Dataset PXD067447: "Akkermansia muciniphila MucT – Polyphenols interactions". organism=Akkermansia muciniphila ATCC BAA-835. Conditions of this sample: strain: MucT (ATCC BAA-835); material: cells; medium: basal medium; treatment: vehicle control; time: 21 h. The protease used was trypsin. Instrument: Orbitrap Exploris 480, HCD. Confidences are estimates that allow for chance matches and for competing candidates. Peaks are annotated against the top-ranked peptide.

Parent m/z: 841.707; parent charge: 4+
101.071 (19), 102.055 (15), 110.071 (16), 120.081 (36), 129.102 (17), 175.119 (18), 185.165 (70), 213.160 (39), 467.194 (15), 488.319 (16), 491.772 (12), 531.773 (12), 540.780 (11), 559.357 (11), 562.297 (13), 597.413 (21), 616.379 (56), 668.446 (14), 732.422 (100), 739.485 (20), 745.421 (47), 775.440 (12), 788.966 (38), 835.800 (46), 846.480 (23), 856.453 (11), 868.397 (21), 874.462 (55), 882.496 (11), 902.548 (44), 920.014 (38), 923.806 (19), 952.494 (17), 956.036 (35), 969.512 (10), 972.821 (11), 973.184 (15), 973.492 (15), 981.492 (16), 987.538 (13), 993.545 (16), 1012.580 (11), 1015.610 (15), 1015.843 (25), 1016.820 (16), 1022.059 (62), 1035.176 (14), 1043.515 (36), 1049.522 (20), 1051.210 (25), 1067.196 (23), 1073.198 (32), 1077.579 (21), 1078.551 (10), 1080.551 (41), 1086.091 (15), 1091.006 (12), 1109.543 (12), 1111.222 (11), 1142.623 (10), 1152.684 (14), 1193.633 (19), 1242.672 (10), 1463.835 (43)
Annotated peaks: {"175.119": "y1", "597.413": "y5", "668.446": "y6", "739.485": "y7", "902.548": "y8", "1152.684": "y10", "1463.835": "y13", "732.422": "y13++", "788.966": "y14++", "846.480": "y15++", "920.014": "y16++", "993.545": "y17++", "1022.059": "y18++", "1086.091": "y19++", "1142.623": "y20++", "1051.210": "y28+++", "213.160": "b2", "952.494": "b9", "1080.551": "b10", "540.780": "b10++", "1193.633": "b11", "1077.579": "y19-NH3++", "531.773": "b10-H2O++", "185.165": "a2", "467.194": "int GFFD", "562.297": "int PVDHL", "101.071": "imm Q", "110.071": "imm H", "120.081": "imm F"}
Best hit: VLTMDLHAAQIQGFFDIPVDHLYAAPVLIR (secure)
Monoisotopic mass: 3362.7849 Da
Share of listed intensity explained: 54%
Backbone bonds with an ion: 16 of 29
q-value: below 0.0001
Order taken from the database: V1-L2, T3-A9, P18-D20, H21-L22, P26-I29
Apparently also in the isolation window: LRELKEVLSGRGGATLTELSMGMSHDFETAIEEGATLVR, 5+, precursor 841.63. Ions: y4 488.319, y5 559.357, y6 616.379, y7 745.421, y8 874.462